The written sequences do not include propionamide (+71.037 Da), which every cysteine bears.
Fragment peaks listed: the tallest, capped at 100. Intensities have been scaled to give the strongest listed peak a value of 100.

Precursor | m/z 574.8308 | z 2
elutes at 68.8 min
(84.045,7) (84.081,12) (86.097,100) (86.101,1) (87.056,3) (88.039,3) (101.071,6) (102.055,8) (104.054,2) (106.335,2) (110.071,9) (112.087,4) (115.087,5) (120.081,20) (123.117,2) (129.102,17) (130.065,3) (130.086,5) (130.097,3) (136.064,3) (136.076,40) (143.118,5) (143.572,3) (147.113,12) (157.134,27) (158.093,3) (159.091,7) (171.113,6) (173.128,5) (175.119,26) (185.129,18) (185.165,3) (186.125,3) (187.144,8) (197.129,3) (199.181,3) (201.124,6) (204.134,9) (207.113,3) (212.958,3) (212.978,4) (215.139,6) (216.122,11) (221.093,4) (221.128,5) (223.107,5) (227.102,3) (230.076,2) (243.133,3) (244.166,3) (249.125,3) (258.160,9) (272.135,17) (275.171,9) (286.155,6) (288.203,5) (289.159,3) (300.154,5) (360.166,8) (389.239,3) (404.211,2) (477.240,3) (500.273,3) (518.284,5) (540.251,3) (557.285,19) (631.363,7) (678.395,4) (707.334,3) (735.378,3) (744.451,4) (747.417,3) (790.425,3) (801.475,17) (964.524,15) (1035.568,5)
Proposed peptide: LAYGLLEELK
How sure: confident
Modified residues: none | Monoisotopic mass: 1147.6489 Da | Precursor error: -1.6 ppm | Explained intensity: 53% | Backbone bonds with an ion: 8 of 9 | Protein match: Stalled ribosome sensor GCN1 (GCN1, A0A3Q1N191) | Position in protein: 614-623 | Measured neutral mass: 1147.647 Da | Order not shown by the fragments: E8-L9
Marked peaks: E-H2O immonium at 84.05, K-NH3 immonium at 84.08, L/I immonium at 86.10, E immonium at 102.06, y1-H2O at 129.10, y1-NH3 at 130.09, Y immonium at 136.08, int GL-CO at 143.12, y1 at 147.11, a2 at 157.13, int GL at 171.11, b2 at 185.13, int LE-CO at 215.14, int YG at 221.09, int LE at 243.13, y3 at 389.24, y4-H2O at 500.27, y4 at 518.28, y5 at 631.36, y6 at 744.45, y7 at 801.48, y8 at 964.52, y9 at 1035.57

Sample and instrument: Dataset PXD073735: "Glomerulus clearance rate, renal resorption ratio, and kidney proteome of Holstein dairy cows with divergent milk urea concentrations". The origin of the sample is Bos taurus. Recorded for this sample: strain: German Holstein; material: kidney cortex and medulla; medium: total mixed ration, 15% crude protein. Protease used: trypsin. Mass spectrometer used: Q Exactive HF.